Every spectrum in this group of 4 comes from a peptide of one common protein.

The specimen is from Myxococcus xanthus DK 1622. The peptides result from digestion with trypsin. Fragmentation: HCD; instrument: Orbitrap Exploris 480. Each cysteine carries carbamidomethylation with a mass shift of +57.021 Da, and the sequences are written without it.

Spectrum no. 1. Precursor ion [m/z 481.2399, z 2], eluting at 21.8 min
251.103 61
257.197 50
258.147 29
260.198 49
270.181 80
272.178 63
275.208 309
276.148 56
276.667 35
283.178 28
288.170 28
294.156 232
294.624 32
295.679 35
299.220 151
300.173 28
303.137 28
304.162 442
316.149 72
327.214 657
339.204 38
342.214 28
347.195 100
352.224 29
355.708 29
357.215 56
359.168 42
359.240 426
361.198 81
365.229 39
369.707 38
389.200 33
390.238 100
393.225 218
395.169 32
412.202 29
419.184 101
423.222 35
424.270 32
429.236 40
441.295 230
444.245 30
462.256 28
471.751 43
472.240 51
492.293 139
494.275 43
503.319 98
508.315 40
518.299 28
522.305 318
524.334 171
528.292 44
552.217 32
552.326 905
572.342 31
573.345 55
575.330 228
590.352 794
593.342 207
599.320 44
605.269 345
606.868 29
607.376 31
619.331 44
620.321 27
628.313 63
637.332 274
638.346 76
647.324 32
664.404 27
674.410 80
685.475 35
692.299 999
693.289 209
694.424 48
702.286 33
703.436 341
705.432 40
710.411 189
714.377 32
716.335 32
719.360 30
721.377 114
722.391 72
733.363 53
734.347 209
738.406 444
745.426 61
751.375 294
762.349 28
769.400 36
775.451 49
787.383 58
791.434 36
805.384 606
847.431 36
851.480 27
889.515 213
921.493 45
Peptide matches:
#1 GVLSWDER (0.99)
Fragment assignments:
270.181: b(3)
294.624: y(4)-NH3++
303.137: y(4)++
304.162: y(2)
339.204: b(4)-H2O
357.215: b(4)
419.184: y(3)
472.240: p-H2O++
605.269: y(4)
692.299: y(5)
805.384: y(6)
Likely co-fragmented peptide: RGIPQWISLDKK, 3+, precursor 480.95. Ions: y(2) 275.208, b(3) 327.214, y(4) 503.319, b(5) 552.326, y(5) 590.352, y(6) 703.436, b(6) 738.406, y(7) 889.515

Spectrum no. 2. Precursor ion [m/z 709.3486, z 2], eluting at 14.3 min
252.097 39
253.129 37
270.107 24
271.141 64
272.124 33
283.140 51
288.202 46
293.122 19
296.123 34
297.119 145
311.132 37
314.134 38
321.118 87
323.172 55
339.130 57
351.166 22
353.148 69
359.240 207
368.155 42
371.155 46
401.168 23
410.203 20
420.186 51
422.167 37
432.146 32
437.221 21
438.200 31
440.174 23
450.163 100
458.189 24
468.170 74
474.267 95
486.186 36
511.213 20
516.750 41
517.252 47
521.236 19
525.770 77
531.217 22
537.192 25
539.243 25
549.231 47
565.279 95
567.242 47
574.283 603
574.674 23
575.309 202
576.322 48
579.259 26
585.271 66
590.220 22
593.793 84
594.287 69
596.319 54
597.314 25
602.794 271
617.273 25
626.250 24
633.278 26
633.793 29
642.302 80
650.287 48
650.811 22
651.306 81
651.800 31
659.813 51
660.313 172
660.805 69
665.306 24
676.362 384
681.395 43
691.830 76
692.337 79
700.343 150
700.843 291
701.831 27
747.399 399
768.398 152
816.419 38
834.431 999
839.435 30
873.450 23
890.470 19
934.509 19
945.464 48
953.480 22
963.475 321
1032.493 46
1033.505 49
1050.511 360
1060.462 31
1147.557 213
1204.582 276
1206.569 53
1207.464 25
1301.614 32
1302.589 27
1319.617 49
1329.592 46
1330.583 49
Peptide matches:
#1 VNGPSESATTDAIR (0.99)
Fragment assignments:
253.129: b(3)-H2O
271.141: b(3)
288.202: y(2)
296.123: int. PSE-H2O
314.134: int. PSE
351.166: b(4)-NH3
359.240: y(3)
371.155: int. GPSE
401.168: int. PSES
438.200: b(5)-NH3
474.267: y(4)
516.750: y(10)-H2O++
517.252: y(10)-H2O++ 13C
565.279: y(11)-H2O++
567.242: b(6)-NH3
574.283: y(11)++
575.309: y(5)
593.793: y(12)-H2O++
602.794: y(12)++
650.811: y(13)-H2O++
651.306: y(13)-NH3++
659.813: y(13)++
676.362: y(6)
700.343: p-H2O++
700.843: p-NH3++
747.399: y(7)
816.419: y(8)-H2O
834.431: y(8)
945.464: y(9)-H2O
963.475: y(9)
1032.493: y(10)-H2O
1033.505: y(10)-H2O 13C
1050.511: y(10)
1147.557: y(11)
1204.582: y(12)

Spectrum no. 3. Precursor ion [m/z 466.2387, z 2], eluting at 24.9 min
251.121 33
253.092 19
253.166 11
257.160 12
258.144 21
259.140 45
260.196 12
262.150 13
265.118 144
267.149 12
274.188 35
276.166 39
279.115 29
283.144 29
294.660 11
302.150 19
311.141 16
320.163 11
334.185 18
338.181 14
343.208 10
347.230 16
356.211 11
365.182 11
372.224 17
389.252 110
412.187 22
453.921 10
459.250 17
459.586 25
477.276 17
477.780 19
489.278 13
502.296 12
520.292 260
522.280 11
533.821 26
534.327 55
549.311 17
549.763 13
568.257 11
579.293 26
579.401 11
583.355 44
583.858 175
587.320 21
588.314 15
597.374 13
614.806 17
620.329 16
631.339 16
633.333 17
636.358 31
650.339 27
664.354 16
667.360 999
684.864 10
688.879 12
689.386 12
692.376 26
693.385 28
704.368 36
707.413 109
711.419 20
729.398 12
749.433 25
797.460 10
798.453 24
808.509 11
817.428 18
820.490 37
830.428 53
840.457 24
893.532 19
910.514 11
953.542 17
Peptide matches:
#1 TYFMLTR (0.99)
Fragment assignments:
251.121: int. FM-CO
259.140: y(2)-NH3
265.118: b(2)
276.166: y(2)
279.115: int. FM
283.144: int. YF-CO
311.141: int. YF
334.185: y(5)++
372.224: y(3)-NH3
389.252: y(3)
412.187: b(3)
520.292: y(4)
650.339: y(5)-NH3
667.360: y(5)
830.428: y(6)

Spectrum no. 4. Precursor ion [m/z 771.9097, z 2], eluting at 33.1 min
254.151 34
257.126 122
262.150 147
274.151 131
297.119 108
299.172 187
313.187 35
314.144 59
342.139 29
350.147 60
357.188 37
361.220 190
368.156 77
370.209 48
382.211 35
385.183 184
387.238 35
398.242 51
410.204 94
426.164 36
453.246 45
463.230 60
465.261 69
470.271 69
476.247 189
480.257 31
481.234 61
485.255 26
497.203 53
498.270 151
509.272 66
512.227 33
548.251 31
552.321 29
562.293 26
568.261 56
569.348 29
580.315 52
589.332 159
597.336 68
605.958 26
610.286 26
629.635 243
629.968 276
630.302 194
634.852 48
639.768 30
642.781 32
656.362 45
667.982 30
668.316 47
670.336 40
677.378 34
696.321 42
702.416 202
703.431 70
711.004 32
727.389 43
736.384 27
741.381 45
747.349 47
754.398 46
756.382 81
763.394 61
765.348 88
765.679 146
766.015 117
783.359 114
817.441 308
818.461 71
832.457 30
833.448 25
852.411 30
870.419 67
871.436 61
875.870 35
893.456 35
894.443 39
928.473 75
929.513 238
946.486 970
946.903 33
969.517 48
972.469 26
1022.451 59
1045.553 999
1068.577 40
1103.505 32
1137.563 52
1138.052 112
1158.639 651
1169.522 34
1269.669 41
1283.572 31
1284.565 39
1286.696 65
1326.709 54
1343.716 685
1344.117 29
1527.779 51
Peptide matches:
#1 AQGQLVEDLLDVSR (0.99)
Fragment assignments:
257.126: b(3)
262.150: y(2)
299.172: int. GQL
314.144: int. QGQ
357.188: a(4)
361.220: y(3)
368.156: b(4)-NH3
385.183: b(4)
398.242: int. GQLV
470.271: a(5)
476.247: y(4)
480.257: b(5)-H2O
498.270: b(5)
580.315: b(6)-NH3
589.332: y(5)
597.336: b(6)
634.852: y(11)-H2O++
702.416: y(6)
727.389: y(13)-H2O++
763.394: p-NH3++
817.441: y(7)
928.473: y(8)-H2O
946.486: y(8)
1045.553: y(9)
1158.639: y(10)
1269.669: y(11)-NH3
1286.696: y(11)
1343.716: y(12)

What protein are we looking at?
histidine kinase (MXAN_2785, Q1D8M1).

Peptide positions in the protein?
TYFMLTR (184-190), VNGPSESATTDAIR (243-256), GVLSWDER (449-456), AQGQLVEDLLDVSR (745-758).

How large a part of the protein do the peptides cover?
4%, that is 43 of 1077 residues.